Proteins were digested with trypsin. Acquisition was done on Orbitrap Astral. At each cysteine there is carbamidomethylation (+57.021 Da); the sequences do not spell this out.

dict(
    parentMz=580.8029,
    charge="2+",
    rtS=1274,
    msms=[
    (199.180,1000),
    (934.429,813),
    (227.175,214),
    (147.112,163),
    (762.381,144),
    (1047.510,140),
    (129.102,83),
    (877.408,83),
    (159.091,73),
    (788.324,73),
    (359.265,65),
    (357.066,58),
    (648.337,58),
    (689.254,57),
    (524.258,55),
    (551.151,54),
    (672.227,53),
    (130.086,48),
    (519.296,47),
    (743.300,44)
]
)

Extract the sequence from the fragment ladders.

The 2+ precursor at m/z 580.8029 corresponds to a neutral mass of 1159.591 Da.

Series: y; read from: C-terminus; start: water plus a proton (19.018):
y1 147.112: +128.094 = K
y3 359.265: +212.153 = possibly L/I + V (order not shown)
y4 519.296: +160.031 = C(+57.02)
y5 648.337: +129.041 = E
y6 762.381: +114.044 = N
y7 877.408: +115.027 = D
y8 934.429: +57.021 = G
y9 1047.510: +113.081 = L/I
The last y ion falls 113.09 short of MH+, which corresponds to L/I

That gives LLGDNEC[212.153 Da]K; these steps do not settle the rest. Any L could be I.

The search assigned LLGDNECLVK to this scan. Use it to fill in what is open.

Gap 212.153 -> LV (212.152)
Calculated mass 1159.591 Da; observed 1159.591 Da.

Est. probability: 99%
Peaks accounted for:
147.112 y1
359.265 y3
519.296 y4
648.337 y5
762.381 y6
877.408 y7
934.429 y8
1047.510 y9
524.258 y9++
227.175 b2
129.102 y1-H2O
130.086 y1-NH3
199.180 a2